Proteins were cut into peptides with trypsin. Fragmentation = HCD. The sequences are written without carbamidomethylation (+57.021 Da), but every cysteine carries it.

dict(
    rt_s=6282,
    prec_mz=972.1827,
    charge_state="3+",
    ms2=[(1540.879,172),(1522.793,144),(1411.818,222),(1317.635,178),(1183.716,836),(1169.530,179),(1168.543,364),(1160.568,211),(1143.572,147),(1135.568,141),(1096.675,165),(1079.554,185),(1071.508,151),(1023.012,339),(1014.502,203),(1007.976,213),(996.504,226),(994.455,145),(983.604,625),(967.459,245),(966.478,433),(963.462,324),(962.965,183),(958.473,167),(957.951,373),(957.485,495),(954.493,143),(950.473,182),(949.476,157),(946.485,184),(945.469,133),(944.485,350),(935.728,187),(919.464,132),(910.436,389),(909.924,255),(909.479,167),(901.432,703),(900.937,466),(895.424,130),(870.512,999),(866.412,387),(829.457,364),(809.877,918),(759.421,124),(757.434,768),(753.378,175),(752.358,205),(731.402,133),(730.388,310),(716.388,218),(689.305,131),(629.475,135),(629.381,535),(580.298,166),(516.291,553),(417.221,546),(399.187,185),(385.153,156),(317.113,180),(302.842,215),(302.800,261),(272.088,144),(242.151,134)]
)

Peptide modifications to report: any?
No modification to report.

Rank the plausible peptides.
HIQHTLVDSQSQEDISLLLQLVQNR
Estimated confidence: 0.99
Close rivals: none

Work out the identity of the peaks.
* 870.512 = y7
* 809.877 = b14²⁺
* 1183.716 = y10
* 757.434 = y6
* 901.432 = b16-NH3²⁺
* 983.604 = y8
* 516.291 = y4
* 417.221 = y3
* 629.381 = y5
* 957.485 = b17-H2O²⁺
* 900.937 = b16-H2O²⁺
* 966.478 = b17²⁺
* 866.412 = b15²⁺
* 957.951 = b17-NH3²⁺
* 829.457 = b7
* 944.485 = b8
* 1023.012 = b18²⁺
* 730.388 = b6
* 909.924 = b16²⁺
* 1411.818 = y12
* 752.358 = b13²⁺
* 1014.502 = b9-NH3
* 1079.554 = b19²⁺
* 1540.879 = y13
* 580.298 = b10²⁺
* 1096.675 = y9
* 1143.572 = b20²⁺

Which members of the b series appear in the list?
b6, b7, b8, b10, b13, b14, b15, b16, b17, b18, b19 and b20.

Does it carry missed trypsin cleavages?
Missed sites: 0.

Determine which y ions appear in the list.
y3, y4, y5, y6, y7, y8, y9, y10, y12 and y13.

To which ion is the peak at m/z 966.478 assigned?
m/z 966.478 is labelled b17²⁺, which refers to the first 17 residues (HIQHTLVDSQSQEDISL), charge 2+.